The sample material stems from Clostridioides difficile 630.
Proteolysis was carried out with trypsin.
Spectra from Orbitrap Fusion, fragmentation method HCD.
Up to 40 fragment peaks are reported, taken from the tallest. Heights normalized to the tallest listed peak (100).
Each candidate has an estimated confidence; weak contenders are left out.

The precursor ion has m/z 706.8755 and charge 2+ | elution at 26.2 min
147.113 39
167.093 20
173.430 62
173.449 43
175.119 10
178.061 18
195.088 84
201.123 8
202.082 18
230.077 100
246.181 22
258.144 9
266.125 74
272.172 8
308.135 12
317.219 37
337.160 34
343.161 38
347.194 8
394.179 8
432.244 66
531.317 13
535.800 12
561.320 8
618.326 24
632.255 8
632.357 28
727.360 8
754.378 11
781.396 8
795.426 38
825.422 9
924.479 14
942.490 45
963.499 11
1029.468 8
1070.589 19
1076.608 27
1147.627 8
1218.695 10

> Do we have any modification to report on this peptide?
No, none to report.

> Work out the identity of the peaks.
  147.113 y1
  347.194 y3
  561.320 y5
  632.357 y6
  795.426 y7
  1076.608 y10
  1147.627 y11
  1218.695 y12
  195.088 b2
  266.125 b3
  337.160 b4
  618.326 b7
  781.396 b8
  258.144 y2-H2O
  167.093 a2

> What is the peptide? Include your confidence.
1. GHAAPALYATLAEK (fairly confident, 90%)

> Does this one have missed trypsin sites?
There are none.

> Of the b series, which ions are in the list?
b2, b3, b4, b7 and b8.